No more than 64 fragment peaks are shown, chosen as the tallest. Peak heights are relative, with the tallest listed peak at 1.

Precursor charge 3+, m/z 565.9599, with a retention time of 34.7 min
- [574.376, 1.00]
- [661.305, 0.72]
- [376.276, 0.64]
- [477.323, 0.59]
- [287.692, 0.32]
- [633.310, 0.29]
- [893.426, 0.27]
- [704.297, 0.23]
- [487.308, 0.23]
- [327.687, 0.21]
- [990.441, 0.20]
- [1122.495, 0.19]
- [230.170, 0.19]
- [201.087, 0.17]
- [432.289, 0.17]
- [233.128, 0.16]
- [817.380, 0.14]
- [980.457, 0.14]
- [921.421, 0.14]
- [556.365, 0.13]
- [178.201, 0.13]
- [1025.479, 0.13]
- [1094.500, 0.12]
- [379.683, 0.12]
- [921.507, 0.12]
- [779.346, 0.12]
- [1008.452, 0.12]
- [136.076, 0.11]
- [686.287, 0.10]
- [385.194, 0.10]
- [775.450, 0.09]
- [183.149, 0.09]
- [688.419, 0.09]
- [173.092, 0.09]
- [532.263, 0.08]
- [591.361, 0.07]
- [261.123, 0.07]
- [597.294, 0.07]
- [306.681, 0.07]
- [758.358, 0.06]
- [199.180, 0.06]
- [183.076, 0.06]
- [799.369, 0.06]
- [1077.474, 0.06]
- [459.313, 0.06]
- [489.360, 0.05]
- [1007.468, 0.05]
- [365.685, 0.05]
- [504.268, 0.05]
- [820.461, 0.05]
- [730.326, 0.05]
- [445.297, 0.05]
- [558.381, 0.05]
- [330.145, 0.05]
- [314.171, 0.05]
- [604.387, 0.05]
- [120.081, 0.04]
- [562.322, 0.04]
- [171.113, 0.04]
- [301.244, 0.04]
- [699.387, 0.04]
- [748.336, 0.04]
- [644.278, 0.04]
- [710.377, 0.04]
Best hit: GGNRFEPYSNPTK[TMT6plex]
Certainty: 99%
Modified residues: a TMT 6/10/11-plex tag on K13
Chemical formula: C72[13C]4H115N20[15N]O23
Theoretical neutral mass: 1694.8579 Da
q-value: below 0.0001
From protein: Heterogeneous nuclear ribonucleoprotein M (Hnrnpm, Q9D0E1)
Location: 56-68
Protein's organism: Mus musculus
Identified fragments: {"imm. F": 120.081, "imm. Y": 136.076, "cleaved tag": 230.170, "int. PY-CO": 233.128, "int. PY": 261.123, "y_3 2+": 287.692, "y_1": 376.276, "b_7 2+": 379.683, "b_4": 385.194, "y_2-H2O": 459.313, "y_2": 477.323, "a_5": 504.268, "b_5": 532.263, "y_3-H2O": 556.365, "y_3": 574.376, "a_6": 633.310, "b_6-NH3": 644.278, "b_6": 661.305, "y_4": 688.419, "b_7": 758.358, "y_5": 775.450, "a_8": 893.426, "b_8": 921.421, "a_9": 980.457, "b_9-H2O": 990.441, "b_9": 1008.452, "a_10": 1094.500, "b_10": 1122.495}

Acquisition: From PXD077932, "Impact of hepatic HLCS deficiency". The sample comes from Mus musculus. Experimental condition: run type: fraction series; material: liver; genotype: Hlcs floxed; time: 24 h fasted; tmt mix: eGFP-injected control and iCre-injected Hlcs liver knockout; fraction: 23. Peptides were produced with trypsin as the protease. Spectra from Orbitrap Fusion Lumos, fragmentation method HCD.